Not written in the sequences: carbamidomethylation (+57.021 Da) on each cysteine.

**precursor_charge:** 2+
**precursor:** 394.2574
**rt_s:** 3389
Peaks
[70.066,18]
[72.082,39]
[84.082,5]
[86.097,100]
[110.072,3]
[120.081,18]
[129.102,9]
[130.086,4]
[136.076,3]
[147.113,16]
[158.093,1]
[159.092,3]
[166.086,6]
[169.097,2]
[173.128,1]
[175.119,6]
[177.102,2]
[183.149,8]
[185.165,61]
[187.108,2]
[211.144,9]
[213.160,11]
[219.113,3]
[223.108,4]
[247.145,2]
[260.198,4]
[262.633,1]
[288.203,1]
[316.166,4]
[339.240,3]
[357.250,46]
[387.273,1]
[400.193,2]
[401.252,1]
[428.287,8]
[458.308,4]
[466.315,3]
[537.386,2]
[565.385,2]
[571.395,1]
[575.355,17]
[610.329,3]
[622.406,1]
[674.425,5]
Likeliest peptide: LVFAPLK, 99%
Formula: C40H66N8O8; Monoisotopic mass: 786.5004 Da; Precursor mass error: -0.1 ppm
Annotation: {"70.066": "P immonium", "72.082": "V immonium", "84.082": "K-NH3 immonium", "86.097": "L/I immonium", "120.081": "F immonium", "129.102": "y1-H2O", "130.086": "y1-NH3", "147.113": "y1", "169.097": "int(AP)", "183.149": "int(PL-CO)", "185.165": "a2", "211.144": "int(PL)", "213.160": "b2", "219.113": "int(FA)", "247.145": "int(VF)", "260.198": "y2", "316.166": "int(FAP)", "339.240": "y3-H2O", "357.250": "y3", "428.287": "y4", "575.355": "y5", "674.425": "y6"}

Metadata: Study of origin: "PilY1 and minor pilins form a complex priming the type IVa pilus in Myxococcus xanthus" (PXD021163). Sample origin: Myxococcus xanthus DK 1622. Conditions of this sample: strain: DK1622 derivative. The digesting enzyme was trypsin. Acquisition was done on Q Exactive.